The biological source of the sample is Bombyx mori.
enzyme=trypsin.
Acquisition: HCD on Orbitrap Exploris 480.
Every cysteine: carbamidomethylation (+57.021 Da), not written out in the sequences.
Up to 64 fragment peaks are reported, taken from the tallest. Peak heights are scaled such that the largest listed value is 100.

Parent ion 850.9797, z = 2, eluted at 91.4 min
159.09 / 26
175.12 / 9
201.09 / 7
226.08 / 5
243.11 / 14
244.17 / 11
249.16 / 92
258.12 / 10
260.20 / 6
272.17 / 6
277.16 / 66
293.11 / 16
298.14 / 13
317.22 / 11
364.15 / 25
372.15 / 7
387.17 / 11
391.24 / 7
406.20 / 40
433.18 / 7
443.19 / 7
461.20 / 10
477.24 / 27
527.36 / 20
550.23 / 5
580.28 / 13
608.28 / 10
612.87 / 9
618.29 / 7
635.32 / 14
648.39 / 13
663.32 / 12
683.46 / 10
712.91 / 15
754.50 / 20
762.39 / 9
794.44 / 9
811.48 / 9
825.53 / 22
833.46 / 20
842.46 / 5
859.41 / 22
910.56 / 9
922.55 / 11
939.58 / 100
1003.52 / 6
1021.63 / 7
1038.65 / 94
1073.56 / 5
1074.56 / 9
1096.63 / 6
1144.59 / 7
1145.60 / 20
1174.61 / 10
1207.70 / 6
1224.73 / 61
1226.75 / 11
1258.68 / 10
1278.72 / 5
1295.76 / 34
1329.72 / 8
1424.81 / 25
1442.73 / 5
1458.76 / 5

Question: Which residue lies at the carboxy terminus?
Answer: Lysine [K].

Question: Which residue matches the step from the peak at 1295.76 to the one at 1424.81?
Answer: The separation is 129.05, consistent with glutamate (E) at residue mass 129.04.

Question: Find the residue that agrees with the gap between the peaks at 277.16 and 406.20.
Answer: Spacing 129.04 -> glutamate (E), residue mass 129.04.

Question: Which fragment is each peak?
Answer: 260.20 (y2); 317.22 (y3); 527.36 (y5); 683.46 (y6); 754.50 (y7); 825.53 (y8); 939.58 (y9); 1038.65 (y10); 1224.73 (y11); 612.87 (y11 2+); 1295.76 (y12); 648.39 (y12 2+); 1424.81 (y13); 712.91 (y13 2+); 794.44 (y14 2+); 277.16 (b2); 406.20 (b3); 477.24 (b4); 663.32 (b5); 762.39 (b6); 1174.61 (b10); 922.55 (y9-NH3); 1021.63 (y10-NH3); 1207.70 (y11-NH3); 249.16 (a2); 635.32 (a5); 201.09 (int EA); 258.12 (int AW); 293.11 (int YE); 364.15 (int YEA); 387.17 (int EAW); 550.23 (int YEAW); 159.09 (immonium W)

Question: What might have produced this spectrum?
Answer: LYEAWVNAARPLGLK - firm, 99%
Likely also present: NQEAIAAEIGFFHPR/2 at m/z 850.43, with 175.12 (y1); 243.11 (b2); 272.17 (y2); 372.15 (b3); 443.19 (b4); 1073.56 (y9); 1144.59 (y10)